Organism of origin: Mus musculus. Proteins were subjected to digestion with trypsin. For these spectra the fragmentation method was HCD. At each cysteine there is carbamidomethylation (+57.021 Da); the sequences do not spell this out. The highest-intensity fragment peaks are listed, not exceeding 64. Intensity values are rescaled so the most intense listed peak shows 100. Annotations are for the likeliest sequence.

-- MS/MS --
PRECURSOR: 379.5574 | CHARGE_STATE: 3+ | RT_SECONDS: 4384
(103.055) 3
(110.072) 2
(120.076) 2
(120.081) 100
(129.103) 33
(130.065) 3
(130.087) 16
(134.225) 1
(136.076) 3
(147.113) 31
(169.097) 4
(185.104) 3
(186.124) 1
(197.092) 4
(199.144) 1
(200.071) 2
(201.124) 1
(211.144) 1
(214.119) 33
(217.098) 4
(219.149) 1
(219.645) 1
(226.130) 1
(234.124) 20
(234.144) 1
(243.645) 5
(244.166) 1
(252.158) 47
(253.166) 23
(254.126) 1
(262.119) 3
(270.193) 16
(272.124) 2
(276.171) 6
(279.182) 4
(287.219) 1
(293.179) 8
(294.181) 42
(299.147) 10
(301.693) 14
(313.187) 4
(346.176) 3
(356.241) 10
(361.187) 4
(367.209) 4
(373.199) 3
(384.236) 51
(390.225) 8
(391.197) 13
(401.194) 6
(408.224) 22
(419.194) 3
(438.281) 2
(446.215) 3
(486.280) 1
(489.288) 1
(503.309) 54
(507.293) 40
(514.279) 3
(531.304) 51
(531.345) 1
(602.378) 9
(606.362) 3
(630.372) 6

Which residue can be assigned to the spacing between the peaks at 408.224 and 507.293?
The spacing of 99.069 matches valine (V), whose residue mass is 99.068.

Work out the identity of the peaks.
120.081	immonium F
129.103	y1-H2O
130.087	y1-NH3
147.113	y1
186.124	internal-VN-CO
199.144	internal-VV
214.119	internal-VN
234.124	internal-NF-CO
253.166	b2-NH3
262.119	internal-NF
270.193	b2
276.171	y2-H2O
294.181	y2
313.187	internal-VVN
356.241	a3
361.187	internal-NFV
367.209	b3-NH3
384.236	b3
391.197	y3-NH3
408.224	y3
503.309	a4
507.293	y4
514.279	b4-NH3
531.304	b4
602.378	a5
606.362	y5
630.372	b5

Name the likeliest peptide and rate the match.
IRNFVVNFK, very high

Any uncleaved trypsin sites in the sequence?
Cleavage was missed after R2, for a total of 1.